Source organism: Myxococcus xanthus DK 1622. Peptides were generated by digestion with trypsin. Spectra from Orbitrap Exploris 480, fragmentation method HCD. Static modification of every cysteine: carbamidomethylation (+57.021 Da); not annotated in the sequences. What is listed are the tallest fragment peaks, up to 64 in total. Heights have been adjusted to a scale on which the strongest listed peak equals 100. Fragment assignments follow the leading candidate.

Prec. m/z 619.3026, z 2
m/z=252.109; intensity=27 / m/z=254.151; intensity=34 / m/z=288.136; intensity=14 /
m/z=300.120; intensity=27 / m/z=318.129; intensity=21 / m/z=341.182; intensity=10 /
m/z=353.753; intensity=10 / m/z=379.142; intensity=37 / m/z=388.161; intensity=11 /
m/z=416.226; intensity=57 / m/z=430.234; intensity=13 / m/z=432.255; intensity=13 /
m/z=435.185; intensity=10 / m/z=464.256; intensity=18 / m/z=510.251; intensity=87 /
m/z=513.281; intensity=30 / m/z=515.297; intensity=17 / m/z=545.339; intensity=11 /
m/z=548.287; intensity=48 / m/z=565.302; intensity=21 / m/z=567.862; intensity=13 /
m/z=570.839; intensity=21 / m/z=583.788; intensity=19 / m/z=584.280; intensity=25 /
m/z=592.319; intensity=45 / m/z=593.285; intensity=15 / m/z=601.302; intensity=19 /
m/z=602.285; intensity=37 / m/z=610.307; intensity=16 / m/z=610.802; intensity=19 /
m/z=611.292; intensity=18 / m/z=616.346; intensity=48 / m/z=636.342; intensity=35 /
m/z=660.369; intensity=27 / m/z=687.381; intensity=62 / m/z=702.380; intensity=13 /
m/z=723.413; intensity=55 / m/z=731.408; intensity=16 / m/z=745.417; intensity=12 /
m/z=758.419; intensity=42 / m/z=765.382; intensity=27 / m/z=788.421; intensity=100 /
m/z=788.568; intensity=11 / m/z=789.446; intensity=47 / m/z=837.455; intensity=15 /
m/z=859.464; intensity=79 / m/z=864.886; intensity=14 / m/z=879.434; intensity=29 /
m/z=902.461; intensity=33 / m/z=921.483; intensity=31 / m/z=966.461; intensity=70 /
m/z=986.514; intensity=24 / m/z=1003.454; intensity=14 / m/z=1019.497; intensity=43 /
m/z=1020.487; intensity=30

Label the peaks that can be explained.
432.26: y3 +KER, 545.34: y4 +L, 660.37: y5 +D, 731.41: y6 +A, 788.42: y7 +G, 859.46: y8 +A, 430.23: y8++, 1019.50: y9 +C, 510.25: y9++, 583.79: y10++ +F, 379.14: b3 +AFC, 610.31: parent-H2O++, 610.80: parent-NH3++

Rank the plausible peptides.
AFCAGADLKER, probability 0.99

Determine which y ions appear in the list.
y3, y4, y5, y6, y7, y8, y9 and y10.